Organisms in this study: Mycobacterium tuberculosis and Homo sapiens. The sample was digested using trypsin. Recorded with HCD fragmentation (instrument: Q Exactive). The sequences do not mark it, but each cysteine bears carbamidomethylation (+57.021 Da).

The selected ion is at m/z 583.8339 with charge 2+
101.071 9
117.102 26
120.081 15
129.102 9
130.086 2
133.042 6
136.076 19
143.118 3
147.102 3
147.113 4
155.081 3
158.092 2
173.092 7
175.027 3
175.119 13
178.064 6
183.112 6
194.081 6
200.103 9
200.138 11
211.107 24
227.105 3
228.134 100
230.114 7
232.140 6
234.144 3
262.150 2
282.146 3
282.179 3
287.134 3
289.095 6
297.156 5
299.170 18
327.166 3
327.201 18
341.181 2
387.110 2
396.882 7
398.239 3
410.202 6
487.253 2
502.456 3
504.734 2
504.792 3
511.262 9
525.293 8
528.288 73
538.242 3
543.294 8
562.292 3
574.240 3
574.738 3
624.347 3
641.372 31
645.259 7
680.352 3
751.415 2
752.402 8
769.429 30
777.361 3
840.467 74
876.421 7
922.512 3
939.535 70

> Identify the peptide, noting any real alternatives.
VQVAQLPAQGR, secure

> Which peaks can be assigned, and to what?
175.119 is y1, 232.140 is y2, 528.288 is y5, 641.372 is y6, 769.429 is y7, 840.467 is y8, 939.535 is y9, 228.134 is b2, 327.201 is b3, 398.239 is b4, 158.092 is y1-NH3, 511.262 is y5-NH3, 624.347 is y6-NH3, 752.402 is y7-NH3, 922.512 is y9-NH3, 211.107 is b2-NH3, 200.138 is a2, 200.103 is internal-AQ, 282.179 is internal-LPA, 297.156 is internal-PAQ, 299.170 is internal-QVA, 101.071 is imm. Q

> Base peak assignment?
The annotation at m/z 228.134 is b2, which stands for the first 2 residues (VQ), charge 1+.

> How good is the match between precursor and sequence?
theoretical_mz=583.8357; error=-3.0 ppm.

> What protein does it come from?
Neutrophil elastase (ELANE, P08246, Homo sapiens), residues 133 to 143.

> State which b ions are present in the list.
b2, b3 and b4.